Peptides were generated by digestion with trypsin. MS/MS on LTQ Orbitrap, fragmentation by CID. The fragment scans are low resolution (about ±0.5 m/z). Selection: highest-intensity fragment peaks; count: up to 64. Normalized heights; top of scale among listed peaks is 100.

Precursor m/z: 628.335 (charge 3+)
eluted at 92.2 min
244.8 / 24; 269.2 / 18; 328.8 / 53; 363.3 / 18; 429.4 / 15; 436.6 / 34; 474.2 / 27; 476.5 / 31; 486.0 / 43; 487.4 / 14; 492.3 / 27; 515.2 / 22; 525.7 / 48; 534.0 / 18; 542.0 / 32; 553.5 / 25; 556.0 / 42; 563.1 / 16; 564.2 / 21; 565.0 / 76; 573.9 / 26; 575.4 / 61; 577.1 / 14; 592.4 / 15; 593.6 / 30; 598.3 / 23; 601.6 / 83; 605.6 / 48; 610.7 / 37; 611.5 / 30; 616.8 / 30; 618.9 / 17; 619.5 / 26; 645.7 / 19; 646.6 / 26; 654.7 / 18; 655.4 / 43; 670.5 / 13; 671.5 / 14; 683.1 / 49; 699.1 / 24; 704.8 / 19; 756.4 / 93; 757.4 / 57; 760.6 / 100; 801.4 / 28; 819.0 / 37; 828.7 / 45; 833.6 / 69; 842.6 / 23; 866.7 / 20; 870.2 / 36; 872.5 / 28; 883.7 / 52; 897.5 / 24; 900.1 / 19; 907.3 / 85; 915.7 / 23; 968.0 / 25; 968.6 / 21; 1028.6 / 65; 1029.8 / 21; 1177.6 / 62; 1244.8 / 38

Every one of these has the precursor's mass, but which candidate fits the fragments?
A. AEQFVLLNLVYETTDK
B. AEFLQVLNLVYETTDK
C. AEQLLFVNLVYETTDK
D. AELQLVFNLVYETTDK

A, sequence AEQFVLLNLVYETTDK. Matched ions (b and y): 14 for A, 9 for B, 9 for C and 9 for D.

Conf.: near certain, 98%
Annotated peaks:
y6 756.4
b9 1028.6
b5 575.4
y6 13C 757.4
y9^2+ 542.0
b7 801.4
b8-H2O or y15-H2O^2+ 897.5
y10^2+ 598.3
b8 915.7
b9^2+ 515.2
y8 968.6
b10^2+ 564.2
y12^2+ 704.8
y3 363.3
b6-H2O 670.5